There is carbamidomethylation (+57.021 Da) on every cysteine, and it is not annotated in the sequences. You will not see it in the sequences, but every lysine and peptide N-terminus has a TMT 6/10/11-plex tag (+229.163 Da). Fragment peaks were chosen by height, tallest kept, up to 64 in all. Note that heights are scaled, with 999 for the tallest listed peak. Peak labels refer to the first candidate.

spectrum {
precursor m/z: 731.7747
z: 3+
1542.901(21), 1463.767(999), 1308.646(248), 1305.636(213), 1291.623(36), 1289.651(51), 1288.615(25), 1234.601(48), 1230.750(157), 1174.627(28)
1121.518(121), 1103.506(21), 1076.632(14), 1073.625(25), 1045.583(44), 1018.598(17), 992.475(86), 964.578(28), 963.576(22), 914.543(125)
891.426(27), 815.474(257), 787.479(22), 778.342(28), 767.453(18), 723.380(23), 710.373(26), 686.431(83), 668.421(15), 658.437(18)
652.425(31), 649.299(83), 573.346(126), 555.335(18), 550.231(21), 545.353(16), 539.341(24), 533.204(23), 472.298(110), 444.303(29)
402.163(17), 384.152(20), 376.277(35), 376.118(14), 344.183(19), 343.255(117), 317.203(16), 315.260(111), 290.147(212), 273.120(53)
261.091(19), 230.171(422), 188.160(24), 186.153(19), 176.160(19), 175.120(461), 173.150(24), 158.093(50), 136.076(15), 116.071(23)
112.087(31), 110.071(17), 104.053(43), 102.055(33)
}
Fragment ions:
376.277: y1 +K
539.341: y2 +Y
652.425: y3 +I
767.453: y4 +D
963.576: y6 +PV
317.203: b1 +S
1230.750: b7
136.076: Imm-Y
230.171: intact tag
Suggested sequence: SLNIKTDPVDIYK, probability 0.90
Chemical formula: C92[13C]12H172N19[15N]3O28
Monoisotopic mass: 2192.3025 Da
Precursor error: -0.1 ppm
Organism: Homo sapiens
Order taken from the database: L2-D7, P8-V9

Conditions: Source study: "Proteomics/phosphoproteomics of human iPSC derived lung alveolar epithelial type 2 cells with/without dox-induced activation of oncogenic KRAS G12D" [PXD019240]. Sample organism: Homo sapiens. The sample: strain: iPSC line with NKX2-1 GFP and SFTPC tdTomato reporters; material: iPSC-derived alveolar epithelial type 2 cells; genotype: doxycycline-inducible KRAS G12D in AAVS1; extract: whole proteome; tmt mix: doxycycline vs vehicle. The protease used was trypsin. The mass spectrometer used for acquisition was Q Exactive HF-X. Processing: isotope clusters collapsed and converted to charge 1; other peaks left as measured.